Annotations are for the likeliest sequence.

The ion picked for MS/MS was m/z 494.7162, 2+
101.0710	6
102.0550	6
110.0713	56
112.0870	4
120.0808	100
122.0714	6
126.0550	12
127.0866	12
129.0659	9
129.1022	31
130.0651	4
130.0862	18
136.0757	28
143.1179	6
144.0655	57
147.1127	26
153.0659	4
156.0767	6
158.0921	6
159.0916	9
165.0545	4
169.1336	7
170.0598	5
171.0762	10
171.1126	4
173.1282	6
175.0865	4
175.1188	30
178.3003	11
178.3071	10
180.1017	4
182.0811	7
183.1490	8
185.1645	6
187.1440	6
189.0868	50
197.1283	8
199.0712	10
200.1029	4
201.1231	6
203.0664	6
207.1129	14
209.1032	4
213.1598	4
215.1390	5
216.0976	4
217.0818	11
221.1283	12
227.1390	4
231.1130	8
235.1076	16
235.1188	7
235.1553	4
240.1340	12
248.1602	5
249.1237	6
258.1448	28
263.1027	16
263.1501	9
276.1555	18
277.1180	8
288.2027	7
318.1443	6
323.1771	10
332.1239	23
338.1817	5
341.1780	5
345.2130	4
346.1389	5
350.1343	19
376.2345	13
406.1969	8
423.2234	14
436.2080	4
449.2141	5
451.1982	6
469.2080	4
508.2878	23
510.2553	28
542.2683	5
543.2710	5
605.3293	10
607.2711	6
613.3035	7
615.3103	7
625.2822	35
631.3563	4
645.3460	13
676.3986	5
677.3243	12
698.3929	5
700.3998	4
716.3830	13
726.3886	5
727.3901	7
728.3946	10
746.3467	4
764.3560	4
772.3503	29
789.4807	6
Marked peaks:
147.11 y1
276.16 y2
423.22 y3
510.26 y4
625.28 y5
772.35 y6
217.08 b2
129.10 y1-H2O
130.09 y1-NH3
258.14 y2-H2O
406.20 y3-NH3
607.27 y5-H2O
199.07 b2-H2O
346.14 b3-H2O
189.09 a2
332.12 internal FDS-H2O
350.13 internal FDS
102.06 immonium E
120.08 immonium F
Best candidate: DTFDSFEK
Posterior probability: 0.99
Mods: none
Monoisotopic mass: 987.4185 Da
Error: -0.7 ppm
Share of listed intensity explained: 39%
Backbone bonds with an ion: 6 of 7
Observed mass: 987.418 Da
Specificity: one end was not made by the enzyme
Order taken from the database: D1-T2

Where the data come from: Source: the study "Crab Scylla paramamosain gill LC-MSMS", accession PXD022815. The sample was taken from Scylla paramamosain. Gill proteins extracted with 8 M urea and sonication, cleaned up, separated by SDS-PAGE in five fractions, in-gel trypsin digestion, fractions pooled; C18 nanoLC with 194 min gradient on Orbitrap Fusion Lumos, DDA HCD; MaxQuant LFQ. The digest was prepared with trypsin. These are HCD spectra acquired on Orbitrap Fusion Lumos.